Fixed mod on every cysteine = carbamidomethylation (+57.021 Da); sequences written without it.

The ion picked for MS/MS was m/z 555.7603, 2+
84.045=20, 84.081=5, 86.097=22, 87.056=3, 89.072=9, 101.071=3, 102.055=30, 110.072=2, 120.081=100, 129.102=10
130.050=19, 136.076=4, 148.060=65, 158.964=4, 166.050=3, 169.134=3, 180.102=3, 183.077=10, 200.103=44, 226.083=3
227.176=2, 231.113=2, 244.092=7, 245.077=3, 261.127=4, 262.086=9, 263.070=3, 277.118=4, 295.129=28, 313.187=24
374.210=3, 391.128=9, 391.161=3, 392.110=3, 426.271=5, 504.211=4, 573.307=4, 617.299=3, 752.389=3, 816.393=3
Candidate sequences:
1) AQLLM(ox)NEFE, 99%
Modified residues: oxidation on M5
Molecular formula: C48H75N11O17S
Cleavages seen: 6 of 8
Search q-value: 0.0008
Protein: Peptidyl-prolyl cis-trans isomerase FKBP5 (FKBP5, Q13451)
Order not shown by the fragments: A1-Q2, N6-E7
Peak identities:
84.045=20 immonium E-H2O, 84.081=5 unassigned, 86.097=22 immonium L/I, 87.056=3 immonium N, 89.072=9 unassigned, 101.071=3 immonium Q, 102.055=30 immonium E, 110.072=2 unassigned, 120.081=100 immonium F, 129.102=10 unassigned
130.050=19 y1-H2O+, 136.076=4 unassigned, 148.060=65 y1+, 158.964=4 unassigned, 166.050=3 unassigned, 169.134=3 unassigned, 180.102=3 unassigned, 183.077=10 b2-NH3+, 200.103=44 b2+, 226.083=3 int. NE-H2O
227.176=2 int. LL, 231.113=2 unassigned, 244.092=7 int. NE, 245.077=3 unassigned, 261.127=4 int. LM(ox), 262.086=9 int. M(ox)N, 263.070=3 unassigned, 277.118=4 y2-H2O+, 295.129=28 y2+, 313.187=24 b3+
374.210=3 int. LLM(ox), 391.128=9 int. M(ox)NE, 391.161=3 int. NEF, 392.110=3 unassigned, 426.271=5 b4+, 504.211=4 int. LM(ox)NE, 573.307=4 b5+, 617.299=3 unassigned, 752.389=3 b7-CH4SO+, 816.393=3 b7+

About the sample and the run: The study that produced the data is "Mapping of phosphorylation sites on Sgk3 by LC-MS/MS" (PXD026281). Sample origin: Homo sapiens. Digested with Glu-C. Note that the instrument was Q Exactive. The peak lists were processed by MaxQuant, which moves fragments of known charge to their 1+ m/z.